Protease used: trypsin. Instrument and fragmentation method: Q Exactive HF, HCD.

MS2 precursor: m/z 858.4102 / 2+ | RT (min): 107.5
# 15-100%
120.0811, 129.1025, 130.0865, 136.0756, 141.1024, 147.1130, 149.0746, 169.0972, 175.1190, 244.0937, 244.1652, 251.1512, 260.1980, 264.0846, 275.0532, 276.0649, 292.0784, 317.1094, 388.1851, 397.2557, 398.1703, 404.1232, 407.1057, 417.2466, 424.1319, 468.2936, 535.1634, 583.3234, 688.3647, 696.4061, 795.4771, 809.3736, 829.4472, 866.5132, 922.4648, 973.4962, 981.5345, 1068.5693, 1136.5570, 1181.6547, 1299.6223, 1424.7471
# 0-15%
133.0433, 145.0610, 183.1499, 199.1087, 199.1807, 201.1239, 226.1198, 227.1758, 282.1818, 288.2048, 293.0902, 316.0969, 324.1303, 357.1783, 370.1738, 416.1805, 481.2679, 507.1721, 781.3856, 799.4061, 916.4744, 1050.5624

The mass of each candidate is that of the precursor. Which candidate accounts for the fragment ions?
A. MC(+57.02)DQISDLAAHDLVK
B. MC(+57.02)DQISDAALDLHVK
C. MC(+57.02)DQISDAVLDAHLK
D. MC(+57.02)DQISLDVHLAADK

The answer is C.

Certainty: 0.99
Peak annotations:
129.1025  y1-H2O
130.0865  y1-NH3
133.0433  imm. C(cam)
147.1130  y1
260.1980  y2
264.0846  a2
292.0784  b2
324.1303  internal-DAH
357.1783  internal-DQI
397.2557  y3
404.1232  internal-C(+57.02)DQ
407.1057  b3
468.2936  y4
507.1721  a4
535.1634  b4
583.3234  y5
696.4061  y6
795.4771  y7
866.5132  y8
981.5345  y9
1050.5624  y10-H2O
1068.5693  y10
1181.6547  y11
1424.7471  y13